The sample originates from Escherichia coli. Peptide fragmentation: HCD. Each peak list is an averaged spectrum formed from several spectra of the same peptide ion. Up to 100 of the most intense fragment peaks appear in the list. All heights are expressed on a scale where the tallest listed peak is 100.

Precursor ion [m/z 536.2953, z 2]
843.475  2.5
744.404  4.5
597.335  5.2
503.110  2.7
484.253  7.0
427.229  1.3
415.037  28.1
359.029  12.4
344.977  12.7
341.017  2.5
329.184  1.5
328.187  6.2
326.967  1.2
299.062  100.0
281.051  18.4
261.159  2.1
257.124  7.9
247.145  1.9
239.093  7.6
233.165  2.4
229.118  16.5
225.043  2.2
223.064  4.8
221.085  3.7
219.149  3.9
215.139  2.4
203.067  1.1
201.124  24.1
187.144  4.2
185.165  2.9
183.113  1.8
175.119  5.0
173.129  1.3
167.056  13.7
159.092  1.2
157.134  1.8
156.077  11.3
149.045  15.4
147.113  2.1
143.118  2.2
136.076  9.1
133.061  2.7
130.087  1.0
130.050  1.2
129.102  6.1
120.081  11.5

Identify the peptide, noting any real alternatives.
DIVFIGGLTH
Probability correct: 99%
Lower-ranked matches: n/a

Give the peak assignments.
120.081 imm(F), 156.077 y1, 201.124 a2, 229.118 b2, 257.124 y2, 328.187 b3, 329.184 internal GGLT, 427.229 y4, 484.253 y5, 597.335 y6, 744.404 y7, 843.475 y8